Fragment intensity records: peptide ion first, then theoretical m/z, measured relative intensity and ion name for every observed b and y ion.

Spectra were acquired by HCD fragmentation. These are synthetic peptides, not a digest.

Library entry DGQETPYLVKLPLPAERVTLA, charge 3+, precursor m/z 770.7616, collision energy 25
203.139=3 (y2)
301.114=19 (b3)
428.748=39 (y8 2+)
430.157=10 (b4)
531.205=23 (b5)
533.816=13 (y10 2+)
590.358=6 (y11 2+)
622.830=10 (b11 2+)
654.406=13 (y12 2+)
671.356=10 (b12 2+)
703.940=6 (y13 2+)
727.898=10 (b13 2+)
759.436=6 (y7)
842.014=6 (y15 2+)
856.489=65 (y8)
890.540=100 (y16 2+)
941.064=35 (y17 2+)
969.573=6 (y9)
1003.473=13 (b9)
1005.585=23 (y18 2+)
1066.625=39 (y10)
1179.710=6 (y11)
1244.652=6 (b11)

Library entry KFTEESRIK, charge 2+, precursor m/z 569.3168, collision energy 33
147.113=17 (y1)
276.171=10 (b2)
439.722=5 (b7 2+)
496.264=7 (b8 2+)
503.330=18 (y4)
505.269=21 (y8 2+)
632.373=21 (y5)
761.415=23 (y6)
862.463=100 (y7)
991.521=13 (b8)
1009.531=77 (y8)

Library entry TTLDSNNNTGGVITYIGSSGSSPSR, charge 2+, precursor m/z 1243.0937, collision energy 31
175.119=6 (y1)
203.103=6 (b2)
262.151=1 (y2)
359.204=24 (y3)
431.214=5 (b4)
446.236=12 (y4)
518.246=1 (b5)
533.268=5 (y5)
590.289=15 (y6)
632.289=2 (b6)
677.321=17 (y7)
746.332=5 (b7)
764.353=14 (y8)
821.375=100 (y9)
860.374=4 (b8)
934.459=39 (y10)
961.422=4 (b9)
1075.465=2 (b11)
1097.522=33 (y11)
1174.533=3 (b12)
1198.570=59 (y12)
1287.618=2 (b13)
1311.654=41 (y13)
1388.665=1 (b14)
1410.722=7 (y14)
1467.744=10 (y15)
1524.765=27 (y16)
1625.813=13 (y17)
1739.856=6 (y18)
1853.899=4 (y19)
1967.942=1 (y20)

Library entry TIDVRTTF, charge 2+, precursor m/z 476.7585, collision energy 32
166.086=5 (y1)
215.139=8 (b2)
330.166=2 (b3)
524.283=5 (y4)
585.336=1 (b5)
623.351=36 (y5)
738.378=100 (y6)
851.462=3 (y7)

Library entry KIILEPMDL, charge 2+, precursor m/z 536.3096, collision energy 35
132.102=66 (y1)
242.186=8 (b2)
247.129=73 (y2)
299.202=3 (b5 2+)
347.729=4 (b6 2+)
355.270=26 (b3)
378.169=9 (y3)
468.354=23 (b4)
475.222=54 (y4)
597.397=100 (b5)
604.265=3 (y5)
694.450=12 (b6)
825.490=20 (b7)
940.517=27 (b8)

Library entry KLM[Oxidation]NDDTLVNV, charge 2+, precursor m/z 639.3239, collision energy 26
118.086=4 (y1)
232.129=69 (y2)
331.198=9 (y3)
389.222=2 (b3)
417.687=7 (b7 2+)
474.229=9 (b8 2+)
523.763=8 (b9 2+)
580.784=2 (b10 2+)
618.292=2 (b5)
733.319=5 (b6)
834.366=35 (b7)
947.450=100 (b8)
1046.519=85 (b9)
1160.562=7 (b10)

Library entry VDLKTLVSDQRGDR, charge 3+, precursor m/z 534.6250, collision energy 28
175.119=10 (y1)
215.103=10 (b2)
316.167=88 (y5 2+)
328.187=3 (b3)
417.197=4 (y7 2+)
456.282=2 (b4)
466.731=9 (y8 2+)
523.273=21 (y9 2+)
557.329=3 (b5)
573.797=100 (y10 2+)
631.327=2 (y5)
637.844=34 (y11 2+)
670.413=2 (b6)
694.386=18 (y12 2+)
714.378=3 (b13 2+)
751.900=11 (y13 2+)
769.482=2 (b7)
971.541=6 (b9)

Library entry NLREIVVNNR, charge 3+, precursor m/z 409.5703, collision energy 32
175.119=32 (y1)
228.134=3 (b2)
251.640=2 (y4 2+)
257.143=5 (b4 2+)
289.162=8 (y2)
384.235=10 (b3)
403.205=69 (y3)
500.288=11 (y8 2+)
502.273=100 (y4)
513.278=45 (b4)
556.830=8 (y9 2+)
601.342=23 (y5)
626.362=47 (b5)
714.426=2 (y6)
725.430=21 (b6)
843.468=1 (y7)

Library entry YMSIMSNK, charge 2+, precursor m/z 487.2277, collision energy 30
147.113=4 (y1)
261.156=9 (y2)
295.111=15 (b2)
348.188=18 (y3)
382.143=6 (b3)
479.228=24 (y4)
592.312=11 (y5)
679.344=100 (y6)
810.385=24 (y7)

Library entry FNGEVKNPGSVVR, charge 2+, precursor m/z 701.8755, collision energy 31
175.119=23 (y1)
262.119=19 (b2)
274.187=4 (y2)
319.140=11 (b3)
373.256=3 (y3)
428.754=3 (y8 2+)
448.183=22 (b4)
460.288=4 (y4)
478.288=8 (y9 2+)
517.309=5 (y5)
547.251=6 (b5)
571.320=24 (y11 2+)
614.362=100 (y6)
628.341=27 (y12 2+)
675.346=6 (b6)
728.405=83 (y7)
789.389=18 (b7)
856.500=62 (y8)
955.568=31 (y9)
1084.611=5 (y10)
1129.564=5 (b11)

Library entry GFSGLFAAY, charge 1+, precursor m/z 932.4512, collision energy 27
182.081=11 (y1)
205.097=7 (b2)
253.118=49 (y2)
292.129=14 (b3)
324.155=9 (y3)
349.151=23 (b4)
462.235=96 (b5)
471.224=42 (y4)
584.308=4 (y5)
609.303=71 (b6)
641.329=2 (y6)
680.340=100 (b7)
728.361=6 (y7)
751.377=74 (b8)

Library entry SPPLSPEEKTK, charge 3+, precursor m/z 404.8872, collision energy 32
147.113=12 (y1)
185.092=51 (b2)
248.160=21 (y2)
253.153=4 (y4 2+)
282.145=5 (b3)
366.200=39 (y6 2+)
376.255=19 (y3)
395.229=25 (b4)
409.716=11 (y7 2+)
482.261=5 (b5)
505.298=26 (y4)
514.785=26 (y9 2+)
563.311=2 (y10 2+)
634.341=18 (y5)
731.393=74 (y6)
818.425=100 (y7)
931.509=32 (y8)

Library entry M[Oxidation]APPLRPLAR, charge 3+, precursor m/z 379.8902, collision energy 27
175.119=5 (y1)
219.080=6 (b2)
411.769=38 (y7 2+)
456.293=5 (y4)
460.295=100 (y8 2+)
495.814=13 (y9 2+)